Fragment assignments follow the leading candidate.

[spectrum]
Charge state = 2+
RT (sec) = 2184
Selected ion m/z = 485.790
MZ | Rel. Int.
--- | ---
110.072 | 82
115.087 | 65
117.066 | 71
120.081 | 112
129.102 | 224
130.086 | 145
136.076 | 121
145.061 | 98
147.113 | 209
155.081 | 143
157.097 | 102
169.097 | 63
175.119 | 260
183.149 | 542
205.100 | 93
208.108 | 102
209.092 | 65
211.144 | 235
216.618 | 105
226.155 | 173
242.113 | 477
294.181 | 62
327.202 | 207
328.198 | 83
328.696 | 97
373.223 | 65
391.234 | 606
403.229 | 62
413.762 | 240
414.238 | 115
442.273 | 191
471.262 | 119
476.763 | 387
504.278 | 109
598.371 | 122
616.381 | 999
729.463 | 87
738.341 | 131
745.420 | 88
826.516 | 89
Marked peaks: y5 at 616.38, y3 at 391.23, internal PL-CO at 183.15, b3 at 242.11, y7^2+ at 413.76, internal PL at 211.14, y1-H2O at 129.10, y1 at 147.11, y8^2+ at 442.27, internal PK at 226.16, y1-NH3 at 130.09, internal GP at 155.08, Imm-F at 120.08, b2 at 145.06, y7 at 826.52, y6 at 729.46, a2 at 117.07, y3-H2O at 373.22, y2 at 294.18
Peptide matches:
1) SGPLPKPFK 99%
PTMs: none; Calculated monoisotopic mass: 969.5648 Da; Intensity explained: 65%; From protein: Cell adhesion complex protein bystin (A0A0F7SPL5); Species: Phaffia rhodozyma; Neutral mass: 969.565 Da

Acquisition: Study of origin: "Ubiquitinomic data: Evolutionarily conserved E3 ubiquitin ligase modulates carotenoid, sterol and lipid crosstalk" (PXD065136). The sample was sourced from Phaffia rhodozyma. Experimental condition: strain: CBS 6938; genotype: wild type; material: cells; time: 12 h culture; extract: K-ε-GG ubiquitin remnant peptide enrichment. Proteolysis: trypsin. The mass spectrometer used was Q Exactive HF-X, with HCD as the fragmentation method.